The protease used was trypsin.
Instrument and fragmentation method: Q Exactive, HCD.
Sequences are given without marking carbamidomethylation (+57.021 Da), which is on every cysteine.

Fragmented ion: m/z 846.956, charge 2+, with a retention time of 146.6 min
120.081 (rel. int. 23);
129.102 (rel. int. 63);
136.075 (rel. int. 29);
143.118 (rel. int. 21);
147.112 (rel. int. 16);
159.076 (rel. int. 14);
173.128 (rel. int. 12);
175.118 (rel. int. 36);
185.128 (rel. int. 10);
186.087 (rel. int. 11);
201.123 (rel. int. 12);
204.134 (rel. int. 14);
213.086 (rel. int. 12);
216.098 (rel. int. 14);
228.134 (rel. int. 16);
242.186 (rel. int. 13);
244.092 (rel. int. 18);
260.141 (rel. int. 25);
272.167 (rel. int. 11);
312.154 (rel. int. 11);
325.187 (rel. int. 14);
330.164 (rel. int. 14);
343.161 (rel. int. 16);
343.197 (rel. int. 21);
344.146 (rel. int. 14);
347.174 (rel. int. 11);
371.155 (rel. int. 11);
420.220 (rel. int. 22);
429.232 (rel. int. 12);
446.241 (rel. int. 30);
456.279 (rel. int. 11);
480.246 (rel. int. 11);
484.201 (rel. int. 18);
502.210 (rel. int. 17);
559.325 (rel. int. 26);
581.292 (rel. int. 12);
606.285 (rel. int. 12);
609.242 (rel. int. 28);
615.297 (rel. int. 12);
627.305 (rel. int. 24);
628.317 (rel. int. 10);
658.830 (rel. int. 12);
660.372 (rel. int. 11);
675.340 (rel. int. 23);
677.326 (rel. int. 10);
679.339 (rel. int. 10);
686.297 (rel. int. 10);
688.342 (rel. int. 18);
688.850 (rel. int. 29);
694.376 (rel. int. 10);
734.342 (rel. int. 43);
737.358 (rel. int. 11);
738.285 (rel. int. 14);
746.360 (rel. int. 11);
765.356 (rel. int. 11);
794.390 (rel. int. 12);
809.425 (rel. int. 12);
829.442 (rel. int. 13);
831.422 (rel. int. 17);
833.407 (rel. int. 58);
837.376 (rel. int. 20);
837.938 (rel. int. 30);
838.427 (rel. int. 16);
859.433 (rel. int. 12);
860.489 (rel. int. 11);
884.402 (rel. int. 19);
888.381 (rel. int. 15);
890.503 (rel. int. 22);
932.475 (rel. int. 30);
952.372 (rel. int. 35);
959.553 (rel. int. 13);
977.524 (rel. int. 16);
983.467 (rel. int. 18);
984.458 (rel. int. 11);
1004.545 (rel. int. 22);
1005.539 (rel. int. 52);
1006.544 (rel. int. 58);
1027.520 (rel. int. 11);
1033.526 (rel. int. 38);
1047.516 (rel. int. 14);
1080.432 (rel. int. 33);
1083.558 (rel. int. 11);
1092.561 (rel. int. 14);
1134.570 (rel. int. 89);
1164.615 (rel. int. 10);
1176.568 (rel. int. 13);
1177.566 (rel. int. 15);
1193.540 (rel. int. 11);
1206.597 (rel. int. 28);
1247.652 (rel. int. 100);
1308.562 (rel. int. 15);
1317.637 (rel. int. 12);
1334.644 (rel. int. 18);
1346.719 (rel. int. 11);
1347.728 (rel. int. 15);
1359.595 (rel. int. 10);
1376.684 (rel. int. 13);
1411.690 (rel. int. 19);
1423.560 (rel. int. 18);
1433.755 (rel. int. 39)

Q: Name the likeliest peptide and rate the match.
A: MKSVITTVVGAADSASR
Confidence: 90%

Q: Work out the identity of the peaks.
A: 175.12 is y1, 420.22 is y4, 606.29 is y6, 734.34 is y8, 833.41 is y9, 932.48 is y10, 1033.53 is y11, 1134.57 is y12, 1247.65 is y13, 1346.72 is y14, 1433.76 is y15, 260.14 is b2, 347.17 is b3, 446.24 is b4, 559.33 is b5, 660.37 is b6, 860.49 is b8, 959.55 is b9, 837.94 is parent-18^2, 838.43 is parent-17^2, 228.13 is int(VGA), 1347.73 is y14+i